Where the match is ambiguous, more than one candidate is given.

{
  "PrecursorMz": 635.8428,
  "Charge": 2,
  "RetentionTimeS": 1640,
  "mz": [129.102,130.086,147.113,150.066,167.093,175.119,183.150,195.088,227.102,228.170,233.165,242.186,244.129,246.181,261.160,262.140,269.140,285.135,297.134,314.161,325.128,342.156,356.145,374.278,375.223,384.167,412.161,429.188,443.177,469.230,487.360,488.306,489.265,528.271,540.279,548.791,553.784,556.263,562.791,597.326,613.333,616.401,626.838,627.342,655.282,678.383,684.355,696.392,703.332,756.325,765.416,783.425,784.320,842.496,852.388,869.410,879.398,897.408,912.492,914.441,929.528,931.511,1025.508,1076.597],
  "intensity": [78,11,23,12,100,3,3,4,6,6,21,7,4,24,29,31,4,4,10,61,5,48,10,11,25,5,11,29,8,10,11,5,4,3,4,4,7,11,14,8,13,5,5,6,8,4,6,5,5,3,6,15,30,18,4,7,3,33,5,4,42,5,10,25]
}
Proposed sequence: H[Carbamidomethyl]FSPEELKVK [low] or [Carbamidomethyl]-HFSPEELKVK [very low]
Same sequence; the site is what is uncertain.
Taxon: Homo sapiens
Observed mass: 1269.671 Da
Ions assigned (top candidate): a_1 at 167.093; y_1-H2O at 129.102; a_2 at 314.161; b_2 at 342.156; y_8 at 929.528; b_7 at 897.408; b_6 at 784.320; b_3 at 429.188; y_9 at 1076.597; y_2 at 246.181; y_1 at 147.113; y_7 at 842.496; b_9^2 at 562.791; y_3 at 374.278; y_1-NH3 at 130.086; y_4 at 487.360; internal PEE at 356.145; b_8 at 1025.508; internal PEEL at 469.230; b_5 at 655.282; internal SPEE at 443.177; internal PEELK at 597.326; internal LK at 242.186; a_7 at 869.410; b_9-H2O^2 at 553.784; y_2-H2O at 228.170; precursor-H2O^2 isotope at 627.342; internal PE at 227.102; precursor-H2O^2 at 626.838; y_5 at 616.401; internal PEELKV at 696.392; a_6 at 756.325; b_7-H2O at 879.398

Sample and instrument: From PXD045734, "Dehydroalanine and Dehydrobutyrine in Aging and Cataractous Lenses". Sampled organism(s): Homo sapiens. The sample: material: lens fiber cells; extract: urea-insoluble fraction. Digest: trypsin. Instrument = Q Exactive; fragmentation = HCD.